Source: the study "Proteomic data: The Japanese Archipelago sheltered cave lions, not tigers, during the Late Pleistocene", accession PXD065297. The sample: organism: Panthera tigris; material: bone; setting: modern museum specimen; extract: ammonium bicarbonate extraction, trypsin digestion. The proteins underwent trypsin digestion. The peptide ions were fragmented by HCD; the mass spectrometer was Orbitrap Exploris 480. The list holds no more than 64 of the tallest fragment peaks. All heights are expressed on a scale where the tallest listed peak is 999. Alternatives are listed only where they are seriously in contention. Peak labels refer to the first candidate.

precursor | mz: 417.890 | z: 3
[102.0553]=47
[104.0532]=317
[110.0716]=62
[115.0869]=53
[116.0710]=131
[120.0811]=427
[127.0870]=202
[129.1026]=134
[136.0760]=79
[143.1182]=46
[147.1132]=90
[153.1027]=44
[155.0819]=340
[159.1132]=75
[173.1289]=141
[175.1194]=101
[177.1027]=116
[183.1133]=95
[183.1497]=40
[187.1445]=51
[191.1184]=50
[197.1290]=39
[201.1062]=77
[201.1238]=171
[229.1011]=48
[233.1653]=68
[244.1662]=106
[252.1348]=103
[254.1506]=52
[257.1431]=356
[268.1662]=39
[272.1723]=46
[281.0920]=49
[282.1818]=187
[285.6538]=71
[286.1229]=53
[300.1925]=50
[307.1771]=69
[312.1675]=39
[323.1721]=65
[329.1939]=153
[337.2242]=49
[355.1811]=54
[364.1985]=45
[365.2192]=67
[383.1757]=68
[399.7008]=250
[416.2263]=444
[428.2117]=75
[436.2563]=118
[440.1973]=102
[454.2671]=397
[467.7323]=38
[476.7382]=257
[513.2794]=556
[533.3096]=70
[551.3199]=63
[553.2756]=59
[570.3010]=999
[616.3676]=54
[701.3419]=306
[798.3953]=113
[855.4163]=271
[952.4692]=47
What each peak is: 104.0532 imm M | 127.0870 internal PG-CO | 155.0819 internal PG | 173.1289 a2 | 175.1194 y1 | 183.1133 b2-H2O | 197.1290 internal VP | 201.1062 internal PM-CO | 201.1238 b2 | 229.1011 internal PM | 252.1348 internal PGP | 254.1506 internal VPG | 257.1431 y5++ | 272.1723 y2 | 282.1818 b3-H2O | 285.6538 y6++ | 286.1229 internal GPM | 300.1925 b3 | 312.1675 y3-NH3 | 329.1939 y3 | 383.1757 internal PGPM | 399.7008 y8++ | 416.2263 y4 | 428.2117 y9++ | 436.2563 b5-H2O | 440.1973 internal PGPMG | 454.2671 b5 | 467.7323 y10-H2O++ | 476.7382 y10++ | 513.2794 y5 | 533.3096 b6-H2O | 551.3199 b6 | 553.2756 y6-NH3 | 570.3010 y6 | 701.3419 y7 | 798.3953 y8 | 855.4163 y9 | 952.4692 y10
Call: ISVPGPMGPSGPR
Reliability: 99%
Mods: none
Elemental formula: C54H90N16O16S
Calculated monoisotopic mass: 1250.6441 Da
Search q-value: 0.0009
Neutral mass: 1250.648 Da
Order not shown by the fragments: I1-S2